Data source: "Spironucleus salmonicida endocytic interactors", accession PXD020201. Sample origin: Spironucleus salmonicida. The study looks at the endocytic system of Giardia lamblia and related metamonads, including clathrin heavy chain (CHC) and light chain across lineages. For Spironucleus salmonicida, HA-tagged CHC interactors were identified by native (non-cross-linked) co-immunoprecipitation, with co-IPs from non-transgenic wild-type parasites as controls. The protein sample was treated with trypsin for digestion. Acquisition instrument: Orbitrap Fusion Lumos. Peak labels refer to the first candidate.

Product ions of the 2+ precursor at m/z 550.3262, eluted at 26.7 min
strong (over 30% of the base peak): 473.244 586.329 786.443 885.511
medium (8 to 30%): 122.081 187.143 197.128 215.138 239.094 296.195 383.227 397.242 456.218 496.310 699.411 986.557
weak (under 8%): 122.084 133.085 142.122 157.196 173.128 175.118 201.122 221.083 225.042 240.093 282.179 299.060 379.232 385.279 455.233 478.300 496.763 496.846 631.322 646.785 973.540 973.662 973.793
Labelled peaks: y1 = 175.118, y4 = 473.244, y5 = 586.329, y6 = 699.411, y7 = 786.443, y8 = 885.511, y9 = 986.557, b2 = 215.138, y4-H2O = 455.233, y4-NH3 = 456.218, b2-H2O = 197.128, b3-H2O = 296.195, b4-H2O = 383.227, b5-H2O = 496.310, a2 = 187.143, internal TV-CO = 173.128, internal TV = 201.122
ID: ITVSLIPSNR, firm
Modifications: none; Chemical formula: C48H86N14O15; Error: -1.7 ppm; Matched intensity: 82%; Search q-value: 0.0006; From protein: Hydin-like protein (SS50377_14303, V6LPU5)